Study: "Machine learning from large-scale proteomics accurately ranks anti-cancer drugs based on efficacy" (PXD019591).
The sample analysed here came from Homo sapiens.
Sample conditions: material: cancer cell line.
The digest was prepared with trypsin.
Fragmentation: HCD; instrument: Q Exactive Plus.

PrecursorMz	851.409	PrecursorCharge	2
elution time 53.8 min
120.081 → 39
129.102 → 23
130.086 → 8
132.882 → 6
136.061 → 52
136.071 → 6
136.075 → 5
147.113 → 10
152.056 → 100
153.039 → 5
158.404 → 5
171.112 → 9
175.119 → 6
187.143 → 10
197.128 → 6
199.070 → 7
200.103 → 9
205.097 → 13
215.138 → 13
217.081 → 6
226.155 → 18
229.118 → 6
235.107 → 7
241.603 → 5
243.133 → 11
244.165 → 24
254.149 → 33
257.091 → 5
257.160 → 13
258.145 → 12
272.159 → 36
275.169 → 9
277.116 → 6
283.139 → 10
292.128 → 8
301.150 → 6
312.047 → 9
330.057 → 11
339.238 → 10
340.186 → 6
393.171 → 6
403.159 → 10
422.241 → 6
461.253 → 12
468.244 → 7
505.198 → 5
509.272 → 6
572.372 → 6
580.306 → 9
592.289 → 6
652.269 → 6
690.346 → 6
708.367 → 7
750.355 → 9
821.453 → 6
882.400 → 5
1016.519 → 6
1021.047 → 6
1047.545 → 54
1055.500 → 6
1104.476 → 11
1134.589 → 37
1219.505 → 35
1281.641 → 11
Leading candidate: FGSEFSPELQASFQK
Confidence in the match: confident, 99%
Alternative assignments: none
PTMs: none
Molecular formula: C78H112N18O25
Intensity explained: 35%
Source protein: Hemoglobin fetal subunit beta (P02081)
Position in protein: 117-131
Protein's organism: Bos taurus
Neutral mass: 1700.803 Da
Annotated peaks:
F immonium	120.081
y1-H2O	129.102
y1-NH3	130.086
y1	147.113
b2	205.097
y2-H2O	257.160
y2-NH3	258.145
y2	275.169
b3	292.128
PEL internal	340.186
b4-H2O	403.159
y3	422.241
PELQ internal	468.244
y4	509.272
y5	580.306
y6-H2O	690.346
y6	708.367
y7	821.453
y9	1047.545
y10	1134.589
y11	1281.641